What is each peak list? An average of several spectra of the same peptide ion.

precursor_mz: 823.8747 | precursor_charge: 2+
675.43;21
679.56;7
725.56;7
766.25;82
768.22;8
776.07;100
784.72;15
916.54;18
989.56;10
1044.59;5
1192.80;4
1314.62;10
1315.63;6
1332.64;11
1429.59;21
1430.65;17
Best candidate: SSNS(ph)FQKLDNIDAK
Probability: 0.40
Lower-ranked matches: SS(ph)NSFQKLDNIDAK [0.30]; S(ph)SNSFQKLDNIDAK [0.30]
Peaks accounted for (best match): 675.43 y6 | 916.54 y8 | 989.56 b9-H3PO4 | 1044.59 y9 | 1314.62 b11 | 1315.63 b11 isotope | 1429.59 b12 | 1430.65 b12 isotope

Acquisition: Derived from Plasmodium falciparum. The data were collected using CID fragmentation. The fragment scans are low resolution (about ±0.5 m/z).